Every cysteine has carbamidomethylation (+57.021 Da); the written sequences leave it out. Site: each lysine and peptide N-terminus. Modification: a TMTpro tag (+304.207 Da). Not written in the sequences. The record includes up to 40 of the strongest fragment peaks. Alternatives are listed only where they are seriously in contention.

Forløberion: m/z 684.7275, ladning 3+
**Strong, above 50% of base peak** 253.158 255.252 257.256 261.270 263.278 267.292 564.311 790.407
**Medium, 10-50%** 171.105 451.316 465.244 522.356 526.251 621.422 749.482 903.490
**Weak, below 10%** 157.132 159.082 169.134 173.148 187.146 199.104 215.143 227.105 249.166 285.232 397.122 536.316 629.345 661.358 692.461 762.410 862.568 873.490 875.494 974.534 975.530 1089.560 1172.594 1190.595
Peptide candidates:
1. CVPEIADTLGAVAK - 99%
Modifications: only the fixed ones | Monoisotopic mass: 2051.1582 Da | Precursor mass error: +1.2 ppm | Share of listed intensity explained: 40% | Bond coverage: 13 of 13 | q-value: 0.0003 | Protein: Protein arginine N-methyltransferase 5 (Prmt5, A0A8C2M5Z9) | Location: 22-35
Annotated peaks:
  451.316 y1
  465.244 b1
  522.356 y2
  526.251 int(PEIAD)
  536.316 a2
  564.311 b2
  621.422 y3
  661.358 b3
  692.461 y4
  749.482 y5
  762.410 a4
  790.407 b4
  862.568 y6
  875.494 a5
  903.490 b5
  974.534 b6
  1089.560 b7
  1172.594 b8-H2O
  1190.595 b8

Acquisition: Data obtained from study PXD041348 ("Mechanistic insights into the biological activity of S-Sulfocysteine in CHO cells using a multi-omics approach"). The sample was taken from Cricetulus griseus. Sample conditions: run type: fraction series; strain: CHO-K1 GS; material: cells; extract: tryptic peptides, high pH reversed-phase fraction; fraction: fraction 3. The proteins underwent trypsin digestion. Run on timsTOF Pro.